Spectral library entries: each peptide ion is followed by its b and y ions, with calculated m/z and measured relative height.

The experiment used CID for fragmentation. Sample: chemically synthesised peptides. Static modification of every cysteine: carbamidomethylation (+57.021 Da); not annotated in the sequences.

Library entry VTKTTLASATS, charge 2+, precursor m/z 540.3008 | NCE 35
201.123 / 130 = b2
207.098 / 120 = y2
266.160 / 20 = b5++
278.135 / 40 = y3
322.703 / 20 = b6++
329.218 / 80 = b3
358.221 / 20 = b7++
365.167 / 100 = y4
401.737 / 20 = b8++
430.266 / 110 = b4
436.204 / 190 = y5
437.256 / 190 = b9++
440.243 / 120 = y9++
487.779 / 430 = b10++
490.767 / 170 = y10++
531.314 / 1000 = b5
549.288 / 20 = y6
644.398 / 230 = b6
650.336 / 30 = y7
715.435 / 480 = b7
751.383 / 90 = y8
802.467 / 160 = b8
873.504 / 300 = b9
879.478 / 230 = y9
974.552 / 30 = b10
980.526 / 20 = y10

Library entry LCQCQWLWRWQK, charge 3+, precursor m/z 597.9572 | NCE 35
274.122 / 80 = b2
275.171 / 10 = y2
402.181 / 30 = b3
458.761 / 20 = y6++
461.251 / 10 = y3
551.801 / 50 = y7++
562.211 / 40 = b4
615.830 / 10 = y8++
690.270 / 20 = b5
695.846 / 180 = y9++
759.875 / 1000 = y10++
803.431 / 30 = y5
823.379 / 20 = b11++
839.890 / 360 = y11++
876.349 / 10 = b6

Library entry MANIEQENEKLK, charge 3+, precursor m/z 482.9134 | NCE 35
147.113 / 30 = y1
203.085 / 130 = b2
260.197 / 80 = y2
316.192 / 70 = y5++
317.128 / 10 = b3
430.212 / 30 = b4
444.743 / 230 = y7++
509.264 / 10 = y8++
559.254 / 20 = b5
565.806 / 110 = y9++
594.272 / 40 = b10++
622.828 / 720 = y10++
631.377 / 380 = y5
650.814 / 80 = b11++
658.346 / 1000 = y11++
816.356 / 20 = b7

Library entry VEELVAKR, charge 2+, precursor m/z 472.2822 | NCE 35
175.119 / 340 = y1
229.118 / 500 = b2
237.163 / 20 = y4++
293.705 / 40 = y5++
303.214 / 120 = y2
358.161 / 760 = b3
374.251 / 560 = y3
385.226 / 20 = b7++
422.748 / 430 = y7++
570.313 / 60 = b5
586.404 / 550 = y5
641.350 / 40 = b6
715.446 / 1000 = y6
769.445 / 90 = b7
844.489 / 90 = y7

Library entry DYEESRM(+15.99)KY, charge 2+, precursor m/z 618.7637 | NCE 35
182.081 / 33 = y1
279.098 / 233 = b2
310.176 / 33 = y2
390.662 / 133 = b6++
408.140 / 100 = b3
415.197 / 233 = y6++
457.212 / 67 = y3
464.179 / 1000 = b7++
479.719 / 367 = y7++
528.227 / 500 = b8++
537.183 / 500 = b4
561.250 / 667 = y8++
700.345 / 200 = y5
780.316 / 133 = b6
829.387 / 267 = y6
927.351 / 100 = b7
958.430 / 133 = y7
1055.446 / 67 = b8

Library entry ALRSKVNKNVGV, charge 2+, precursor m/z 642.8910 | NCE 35
274.176 / 20 = y3
341.230 / 40 = b3
388.219 / 10 = y4
428.262 / 10 = b4
449.285 / 110 = b8++
472.780 / 20 = y9++
506.307 / 160 = b9++
516.314 / 70 = y5
550.830 / 20 = y10++
556.357 / 1000 = b5
584.352 / 310 = b11++
607.372 / 70 = y11++
630.357 / 50 = y6
655.425 / 60 = b6
729.425 / 20 = y7
769.468 / 80 = b7
897.563 / 200 = b8
944.552 / 20 = y9
1100.653 / 20 = y10

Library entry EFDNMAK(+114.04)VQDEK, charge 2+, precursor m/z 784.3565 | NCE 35
276.155 / 200 = y2
277.118 / 30 = b2
391.182 / 260 = y3
392.145 / 40 = b3
430.727 / 10 = y6++
475.705 / 20 = b7++
506.188 / 30 = b4
519.241 / 510 = y4
531.766 / 40 = y8++
589.269 / 190 = b9++
618.309 / 1000 = y5
637.229 / 180 = b5
646.301 / 280 = y10++
646.782 / 10 = b10++
708.266 / 130 = b6
711.304 / 50 = b11++
719.835 / 90 = y11++
860.447 / 500 = y6
931.484 / 820 = y7
950.404 / 260 = b7
1049.472 / 250 = b8
1062.525 / 180 = y8
1176.568 / 160 = y9
1177.531 / 150 = b9
1291.595 / 80 = y10
1292.558 / 200 = b10
1421.600 / 70 = b11

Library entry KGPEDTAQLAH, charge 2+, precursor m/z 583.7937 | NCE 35
227.114 / 90 = y2
340.198 / 50 = y3
350.169 / 10 = b7++
412.219 / 20 = b4
414.198 / 30 = b8++
468.257 / 20 = y4
470.740 / 50 = b9++
491.235 / 150 = y9++
519.746 / 110 = y10++
527.246 / 130 = b5
539.294 / 70 = y5
640.341 / 130 = y6
699.331 / 40 = b7
755.368 / 90 = y7
827.389 / 140 = b8
884.411 / 30 = y8
940.473 / 240 = b9
981.464 / 50 = y9
1011.511 / 1000 = b10
1038.485 / 220 = y10

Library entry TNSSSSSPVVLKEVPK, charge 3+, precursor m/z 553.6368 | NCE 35
216.098 / 130 = b2
244.166 / 20 = y2
303.130 / 30 = b3
343.234 / 10 = y3
390.162 / 20 = b4
406.766 / 20 = y7++
504.826 / 20 = y9++
548.342 / 30 = y10++
591.858 / 230 = y11++
600.372 / 10 = y5
635.374 / 360 = y12++
678.890 / 270 = y13++
713.456 / 370 = y6
722.406 / 1000 = y14++
779.428 / 20 = y15++

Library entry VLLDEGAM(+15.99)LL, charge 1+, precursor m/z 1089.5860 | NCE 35
392.221 / 40 = y3
441.271 / 40 = b4
520.280 / 80 = y5
570.313 / 40 = b5
627.335 / 30 = b6
649.323 / 110 = y6
698.372 / 210 = b7
764.349 / 170 = y7
845.407 / 560 = b8
877.434 / 170 = y8
958.491 / 1000 = b9

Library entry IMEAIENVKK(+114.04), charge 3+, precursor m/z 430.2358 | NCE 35
244.663 / 30 = y3++
245.132 / 270 = b2
261.156 / 140 = y1
301.685 / 40 = y4++
366.206 / 60 = y5++
374.174 / 120 = b3
389.251 / 130 = y2
422.748 / 80 = y6++
445.212 / 60 = b4
458.267 / 160 = y7++
488.319 / 90 = y3
514.776 / 240 = b9++
522.788 / 1000 = y8++
558.296 / 50 = b5
588.308 / 660 = y9++
602.362 / 100 = y4
687.338 / 30 = b6
731.405 / 100 = y5
801.381 / 10 = b7
844.489 / 20 = y6

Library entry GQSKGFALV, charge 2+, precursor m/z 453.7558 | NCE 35
186.087 / 220 = b2
231.170 / 190 = y2
273.119 / 40 = b3
302.207 / 60 = y3
361.216 / 20 = y7++
395.216 / 1000 = b8++
401.214 / 110 = b4
425.245 / 20 = y8++
506.297 / 30 = y5
605.304 / 130 = b6
634.392 / 70 = y6
676.341 / 340 = b7
721.424 / 600 = y7
789.425 / 920 = b8

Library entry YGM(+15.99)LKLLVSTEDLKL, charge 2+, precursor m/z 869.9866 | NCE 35
260.197 / 62 = y2
368.127 / 333 = b3
373.281 / 250 = y3
452.753 / 125 = y8++
467.775 / 42 = b8++
481.212 / 229 = b4
488.308 / 146 = y4
509.295 / 62 = y9++
511.291 / 42 = b9++
565.837 / 42 = y10++
609.307 / 167 = b5
617.350 / 146 = y5
626.336 / 188 = b11++
629.884 / 42 = y11++
683.850 / 354 = b12++
686.427 / 62 = y12++
718.398 / 229 = y6
722.391 / 583 = b6
740.392 / 229 = b13++
759.944 / 250 = y13++
788.455 / 83 = y14++
804.439 / 958 = b14++
805.430 / 1000 = y7
835.475 / 625 = b7
904.499 / 542 = y8
934.543 / 896 = b8
1017.583 / 542 = y9
1021.575 / 208 = b9
1122.623 / 104 = b10
1130.667 / 562 = y10
1251.665 / 208 = b11
1258.762 / 312 = y11
1366.692 / 896 = b12
1371.846 / 125 = y12
1479.776 / 812 = b13

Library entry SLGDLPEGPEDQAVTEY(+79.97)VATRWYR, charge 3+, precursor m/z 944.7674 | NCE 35
338.182 / 10 = y2
373.172 / 20 = b4
486.256 / 50 = b5
712.351 / 10 = b7
712.822 / 10 = y10++
919.417 / 20 = y14++
983.938 / 20 = y15++
1032.465 / 40 = y16++
1060.975 / 80 = y17++
1125.497 / 170 = y18++
1174.023 / 1000 = y19++
1230.565 / 50 = y20++
1316.589 / 50 = y22++